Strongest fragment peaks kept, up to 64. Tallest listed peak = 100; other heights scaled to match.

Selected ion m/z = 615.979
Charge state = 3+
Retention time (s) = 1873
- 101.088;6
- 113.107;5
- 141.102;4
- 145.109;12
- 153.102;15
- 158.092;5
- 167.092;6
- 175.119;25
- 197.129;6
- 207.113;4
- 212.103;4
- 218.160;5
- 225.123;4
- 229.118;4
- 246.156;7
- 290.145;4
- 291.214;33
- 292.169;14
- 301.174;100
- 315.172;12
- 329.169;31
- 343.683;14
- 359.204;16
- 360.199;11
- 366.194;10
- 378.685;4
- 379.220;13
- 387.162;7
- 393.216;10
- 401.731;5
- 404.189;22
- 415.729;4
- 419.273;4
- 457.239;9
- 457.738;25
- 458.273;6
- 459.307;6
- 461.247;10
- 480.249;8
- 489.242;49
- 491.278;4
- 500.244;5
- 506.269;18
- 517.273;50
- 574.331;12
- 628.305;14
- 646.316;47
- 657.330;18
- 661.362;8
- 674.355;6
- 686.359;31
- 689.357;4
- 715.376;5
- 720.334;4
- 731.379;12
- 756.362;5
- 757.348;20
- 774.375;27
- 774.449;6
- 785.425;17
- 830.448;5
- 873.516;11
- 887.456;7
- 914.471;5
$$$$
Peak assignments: 175.119 y1; 290.145 y2; 404.189 y3; 517.273 y4; 646.316 y5; 774.375 y6; 887.456 y7; 246.156 b1; 360.199 b2; 489.242 b3; 830.448 b5; 415.729 b5²⁺; 480.249 b6²⁺; 158.092 y1-NH3; 387.162 y3-NH3; 500.244 y4-NH3; 628.305 y5-H2O; 756.362 y6-H2O; 757.348 y6-NH3; 378.685 y6-H2O²⁺; 218.160 a1; 461.247 a3; 229.118 internal VE; 145.109 tag ion
Assignment: [iTRAQ4plex]-TNEK[Glutaryl]VELQELNDR (prob. 90%)
Modified residues: an iTRAQ 4-plex tag on the N-terminus and glutarylation on K4
Precursor neutral mass: 1844.915 Da

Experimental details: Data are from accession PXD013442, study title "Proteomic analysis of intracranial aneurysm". Taxonomy: Homo sapiens. Experimental condition: material: brain vessel tissue; groups in itraq mix: control and three intracranial aneurysm subgroups (pooled). Protease used: trypsin. Instrument: LTQ Orbitrap; fragmentation: HCD.